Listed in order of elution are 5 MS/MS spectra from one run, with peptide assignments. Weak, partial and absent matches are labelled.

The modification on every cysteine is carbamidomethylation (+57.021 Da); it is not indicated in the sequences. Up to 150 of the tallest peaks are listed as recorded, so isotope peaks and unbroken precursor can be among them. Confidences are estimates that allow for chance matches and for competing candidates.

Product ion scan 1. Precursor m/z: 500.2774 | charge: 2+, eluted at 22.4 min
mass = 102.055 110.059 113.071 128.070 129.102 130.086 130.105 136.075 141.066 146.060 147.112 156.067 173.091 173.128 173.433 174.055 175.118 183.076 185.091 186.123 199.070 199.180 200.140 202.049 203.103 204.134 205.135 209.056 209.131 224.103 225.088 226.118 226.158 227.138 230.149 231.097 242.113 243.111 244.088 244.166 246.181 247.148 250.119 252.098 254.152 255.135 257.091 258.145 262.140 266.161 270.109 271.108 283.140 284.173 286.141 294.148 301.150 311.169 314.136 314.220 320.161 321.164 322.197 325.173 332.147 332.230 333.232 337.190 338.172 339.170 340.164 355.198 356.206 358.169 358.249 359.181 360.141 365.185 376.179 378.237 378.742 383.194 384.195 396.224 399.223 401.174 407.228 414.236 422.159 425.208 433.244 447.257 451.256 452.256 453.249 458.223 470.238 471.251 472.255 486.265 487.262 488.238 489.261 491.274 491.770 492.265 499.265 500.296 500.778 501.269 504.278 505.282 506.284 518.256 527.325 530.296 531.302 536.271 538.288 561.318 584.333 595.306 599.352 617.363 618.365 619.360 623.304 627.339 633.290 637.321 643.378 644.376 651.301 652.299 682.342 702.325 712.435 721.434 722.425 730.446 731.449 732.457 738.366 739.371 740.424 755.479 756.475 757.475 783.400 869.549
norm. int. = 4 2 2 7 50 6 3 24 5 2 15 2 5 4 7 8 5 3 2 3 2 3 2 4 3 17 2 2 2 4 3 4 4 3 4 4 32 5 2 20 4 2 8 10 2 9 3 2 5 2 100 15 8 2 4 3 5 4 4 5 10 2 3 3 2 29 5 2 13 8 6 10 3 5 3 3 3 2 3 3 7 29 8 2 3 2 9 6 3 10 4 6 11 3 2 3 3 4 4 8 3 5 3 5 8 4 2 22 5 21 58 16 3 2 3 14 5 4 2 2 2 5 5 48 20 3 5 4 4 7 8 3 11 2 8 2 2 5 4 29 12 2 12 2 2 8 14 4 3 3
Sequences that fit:
1. [Delta:H(2)C(2)]-ENLLGDKGK (prob. 0.90)
Fragment annotation:
- Imm-E, 102.055
- a(1), 128.070
- y(1)-H2O, 129.102
- y(1)-NH3, 130.086
- y(1)-H2O isotope, 130.105
- y(1), 147.112
- b(1), 156.067
- y(2)-H2O, 186.123
- y(2), 204.134
- y(2) isotope, 205.135
- a(2), 242.113
- b(2)-H2O, 252.098
- b(2), 270.109
- internal LGD, 286.141
- internal GDK, 301.150
- y(3)-H2O, 314.220
- y(3), 332.230
- y(3) isotope, 333.232
- a(3), 355.198
- b(3)-H2O, 365.185
- b(3), 383.194
- b(3) isotope, 384.195
- internal LLGD, 399.223
- y(8)-NH3²⁺, 414.236
- y(4), 447.257
- y(5)-H2O, 486.265
- parent-H2O²⁺, 491.274
- y(5), 504.278
- y(5) isotope, 505.282
- y(5) 2nd isotope, 506.284
- b(5)-NH3, 536.271
- y(6)-H2O, 599.352
- y(6), 617.363
- y(6) isotope, 618.365
- b(6)-NH3, 651.301
- b(6)-NH3 isotope, 652.299
- y(7)-H2O, 712.435
- y(7), 730.446
- y(7) isotope, 731.449
- y(7) 2nd isotope, 732.457

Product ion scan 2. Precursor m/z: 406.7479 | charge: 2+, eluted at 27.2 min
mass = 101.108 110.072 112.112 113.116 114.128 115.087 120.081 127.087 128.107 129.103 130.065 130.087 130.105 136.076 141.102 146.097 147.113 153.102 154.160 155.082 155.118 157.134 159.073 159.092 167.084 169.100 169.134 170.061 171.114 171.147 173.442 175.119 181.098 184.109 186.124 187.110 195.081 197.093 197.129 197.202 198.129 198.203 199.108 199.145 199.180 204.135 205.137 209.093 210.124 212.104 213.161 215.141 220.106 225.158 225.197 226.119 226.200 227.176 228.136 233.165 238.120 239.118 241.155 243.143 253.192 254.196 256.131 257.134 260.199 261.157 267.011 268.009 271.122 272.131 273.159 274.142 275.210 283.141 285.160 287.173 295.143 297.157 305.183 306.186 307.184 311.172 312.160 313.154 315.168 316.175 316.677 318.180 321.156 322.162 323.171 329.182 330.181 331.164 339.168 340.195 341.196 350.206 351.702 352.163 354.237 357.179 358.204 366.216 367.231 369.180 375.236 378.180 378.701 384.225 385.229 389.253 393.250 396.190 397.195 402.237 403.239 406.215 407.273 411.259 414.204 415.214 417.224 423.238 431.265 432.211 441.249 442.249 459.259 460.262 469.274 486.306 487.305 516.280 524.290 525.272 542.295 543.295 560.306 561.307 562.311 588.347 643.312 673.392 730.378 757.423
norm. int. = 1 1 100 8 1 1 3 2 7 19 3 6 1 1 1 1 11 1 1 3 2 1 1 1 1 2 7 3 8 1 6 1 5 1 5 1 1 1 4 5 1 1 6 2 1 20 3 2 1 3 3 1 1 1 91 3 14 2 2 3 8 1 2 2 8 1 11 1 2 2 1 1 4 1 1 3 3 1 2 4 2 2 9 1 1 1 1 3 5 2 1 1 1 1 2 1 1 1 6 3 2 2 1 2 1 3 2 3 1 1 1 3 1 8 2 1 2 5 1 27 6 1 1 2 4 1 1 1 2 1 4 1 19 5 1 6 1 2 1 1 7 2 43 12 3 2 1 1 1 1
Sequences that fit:
1. [Delta:H(2)C(2)]-LITGPTGK (prob. 0.90)
Fragment annotation:
- Imm-K, 101.108
- a(1), 112.112
- a(1) isotope, 113.116
- internal GP-CO, 127.087
- y(1)-H2O, 129.103
- y(1)-NH3, 130.087
- y(1)-H2O isotope, 130.105
- y(1), 147.113
- internal GP, 155.082
- internal PT-CO, 171.114
- internal PT-H2O, 181.098
- y(2)-H2O, 186.124
- y(2)-NH3, 187.110
- internal IT-H2O, 197.129
- internal PT, 199.108
- y(2), 204.135
- y(2) isotope, 205.137
- internal IT, 215.141
- a(2), 225.197
- a(2) isotope, 226.200
- internal TGP-H2O, 238.120
- b(2), 253.192
- b(2) isotope, 254.196
- internal TGP, 256.131
- internal TGP isotope, 257.134
- y(3)-H2O, 287.173
- y(3), 305.183
- y(3) isotope, 306.186
- internal GPTG, 313.154
- b(3), 354.237
- internal TGPT, 357.179
- y(4)-H2O, 384.225
- y(4)-H2O isotope, 385.229
- b(4)-H2O, 393.250
- y(4), 402.237
- y(4) isotope, 403.239
- b(4), 411.259
- y(5)-H2O, 441.249
- y(5)-H2O isotope, 442.249
- y(5), 459.259
- y(5) isotope, 460.262
- y(6)-H2O, 542.295
- y(6)-H2O isotope, 543.295
- y(6), 560.306
- y(6) isotope, 561.307
- y(6) 2nd isotope, 562.311
- y(7), 673.392

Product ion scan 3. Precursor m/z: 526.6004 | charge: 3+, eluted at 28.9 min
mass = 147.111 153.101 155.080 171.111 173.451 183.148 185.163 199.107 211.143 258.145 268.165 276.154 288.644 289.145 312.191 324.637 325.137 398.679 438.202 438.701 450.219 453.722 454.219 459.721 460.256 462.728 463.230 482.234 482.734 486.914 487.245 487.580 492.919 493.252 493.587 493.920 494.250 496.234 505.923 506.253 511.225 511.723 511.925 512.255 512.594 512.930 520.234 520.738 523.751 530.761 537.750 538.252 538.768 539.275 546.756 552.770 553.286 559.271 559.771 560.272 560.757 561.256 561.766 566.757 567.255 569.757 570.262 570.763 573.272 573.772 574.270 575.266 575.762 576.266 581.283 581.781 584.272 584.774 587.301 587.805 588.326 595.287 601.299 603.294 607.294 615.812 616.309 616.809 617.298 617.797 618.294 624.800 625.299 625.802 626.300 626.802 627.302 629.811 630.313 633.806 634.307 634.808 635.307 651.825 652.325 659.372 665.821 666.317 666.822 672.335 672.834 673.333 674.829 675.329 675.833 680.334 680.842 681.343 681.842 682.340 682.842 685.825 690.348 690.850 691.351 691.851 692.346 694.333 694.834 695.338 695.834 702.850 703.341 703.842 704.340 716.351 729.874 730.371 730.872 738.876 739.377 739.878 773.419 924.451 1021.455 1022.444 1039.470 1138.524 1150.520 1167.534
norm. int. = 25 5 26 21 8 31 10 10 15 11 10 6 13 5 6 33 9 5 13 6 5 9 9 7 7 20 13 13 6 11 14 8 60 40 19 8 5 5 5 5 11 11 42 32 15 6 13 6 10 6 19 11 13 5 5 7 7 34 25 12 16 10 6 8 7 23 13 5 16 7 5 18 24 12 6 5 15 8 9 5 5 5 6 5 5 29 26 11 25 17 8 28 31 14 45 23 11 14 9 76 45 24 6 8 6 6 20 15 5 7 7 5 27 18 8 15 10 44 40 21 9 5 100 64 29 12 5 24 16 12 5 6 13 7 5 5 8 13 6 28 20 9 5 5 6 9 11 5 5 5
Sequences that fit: unknown

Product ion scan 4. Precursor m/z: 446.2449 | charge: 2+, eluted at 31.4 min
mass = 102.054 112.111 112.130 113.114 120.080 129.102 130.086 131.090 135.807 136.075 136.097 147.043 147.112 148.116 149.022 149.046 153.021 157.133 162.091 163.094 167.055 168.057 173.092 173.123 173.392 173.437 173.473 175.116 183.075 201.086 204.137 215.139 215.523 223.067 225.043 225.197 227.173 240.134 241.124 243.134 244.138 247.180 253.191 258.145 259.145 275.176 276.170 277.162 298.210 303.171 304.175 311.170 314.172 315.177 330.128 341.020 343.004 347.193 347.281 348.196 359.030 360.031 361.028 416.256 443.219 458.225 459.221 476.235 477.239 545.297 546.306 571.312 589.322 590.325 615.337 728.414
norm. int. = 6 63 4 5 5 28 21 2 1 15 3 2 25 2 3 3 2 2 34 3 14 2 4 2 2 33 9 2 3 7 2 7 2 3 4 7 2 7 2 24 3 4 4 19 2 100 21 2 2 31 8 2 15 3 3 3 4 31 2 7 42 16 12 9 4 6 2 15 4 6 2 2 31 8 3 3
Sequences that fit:
1. [Delta:H(2)C(2)]-YLLEAEK (prob. 0.75)
Fragment annotation:
- Imm-E, 102.054
- y(1)-H2O, 129.102
- y(1)-NH3, 130.086
- y(1)-NH3 isotope, 131.090
- Imm-Y, 136.075
- y(1), 147.112
- y(1) isotope, 148.116
- a(1), 162.091
- a(1) isotope, 163.094
- internal EA-CO, 173.092
- internal EA, 201.086
- internal LE-CO, 215.139
- internal LE, 243.134
- internal LE isotope, 244.138
- y(2)-H2O, 258.145
- a(2), 275.176
- b(2), 303.171
- b(2) isotope, 304.175
- internal LEA, 314.172
- internal LEA isotope, 315.177
- internal EAE, 330.128
- y(3), 347.193
- y(3) isotope, 348.196
- b(3), 416.256
- y(4)-H2O, 458.225
- y(4), 476.235
- y(4) isotope, 477.239
- b(4), 545.297
- y(5)-H2O, 571.312
- y(5), 589.322
- y(5) isotope, 590.325

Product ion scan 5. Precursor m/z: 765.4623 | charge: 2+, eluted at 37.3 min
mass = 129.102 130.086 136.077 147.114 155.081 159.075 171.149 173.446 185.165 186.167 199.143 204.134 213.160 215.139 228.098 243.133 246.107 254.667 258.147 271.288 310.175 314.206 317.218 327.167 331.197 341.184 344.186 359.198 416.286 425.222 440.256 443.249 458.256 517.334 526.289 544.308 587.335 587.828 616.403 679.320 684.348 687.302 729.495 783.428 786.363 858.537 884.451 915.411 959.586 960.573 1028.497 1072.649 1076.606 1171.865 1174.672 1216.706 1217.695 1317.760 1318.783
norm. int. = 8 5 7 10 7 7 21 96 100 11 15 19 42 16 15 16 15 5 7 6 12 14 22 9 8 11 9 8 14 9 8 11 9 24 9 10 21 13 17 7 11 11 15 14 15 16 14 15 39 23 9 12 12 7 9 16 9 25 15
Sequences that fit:
1. VITGSITELVTVLGK (prob. 0.99)
Fragment annotation:
- y(1)-H2O, 129.102
- y(1)-NH3, 130.086
- y(1), 147.114
- internal TG, 159.075
- a(2), 185.165
- a(2) isotope, 186.167
- y(2), 204.134
- b(2), 213.160
- internal IT, 215.139
- internal TGS-H2O, 228.098
- internal EL, 243.133
- internal TGS, 246.107
- b(3), 314.206
- y(3), 317.218
- y(4), 416.286
- b(5)-H2O, 440.256
- internal TELV, 443.249
- b(5), 458.256
- y(5), 517.334
- y(6), 616.403
- y(7), 729.495
- b(8)-H2O, 783.428
- y(8), 858.537
- y(9), 959.586
- y(10), 1072.649
- y(12), 1216.706
- y(13), 1317.760

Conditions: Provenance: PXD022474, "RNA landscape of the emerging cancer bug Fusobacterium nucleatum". Source species: Fusobacterium nucleatum subsp. nucleatum ATCC 23726. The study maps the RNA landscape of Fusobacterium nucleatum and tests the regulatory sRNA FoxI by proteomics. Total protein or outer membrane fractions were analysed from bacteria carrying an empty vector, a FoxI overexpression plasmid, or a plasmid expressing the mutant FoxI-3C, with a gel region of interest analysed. Cleaved with trypsin. Mass spectrometer Orbitrap Fusion, fragmentation HCD.